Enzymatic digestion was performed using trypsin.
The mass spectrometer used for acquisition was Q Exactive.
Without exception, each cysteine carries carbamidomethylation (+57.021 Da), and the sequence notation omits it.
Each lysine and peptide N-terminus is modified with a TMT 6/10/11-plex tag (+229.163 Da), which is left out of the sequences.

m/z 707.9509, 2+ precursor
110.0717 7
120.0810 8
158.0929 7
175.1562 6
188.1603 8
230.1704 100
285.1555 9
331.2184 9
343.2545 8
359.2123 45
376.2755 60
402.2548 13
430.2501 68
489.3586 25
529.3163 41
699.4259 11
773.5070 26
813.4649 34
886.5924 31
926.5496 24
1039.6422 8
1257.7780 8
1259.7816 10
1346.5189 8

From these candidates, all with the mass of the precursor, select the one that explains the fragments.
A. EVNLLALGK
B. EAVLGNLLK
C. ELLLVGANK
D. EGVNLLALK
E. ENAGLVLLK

EAVLGNLLK, option B.

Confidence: 99%
Fragment assignments: 376.28 y1+, 489.36 y2+, 773.51 y5+, 886.59 y6+, 359.21 b1+, 430.25 b2+, 529.32 b3+, 699.43 b5+, 813.46 b6+, 926.55 b7+, 1039.64 b8+, 331.22 a1+, 402.25 a2+, 285.16 LGN internal, 230.17 cleaved tag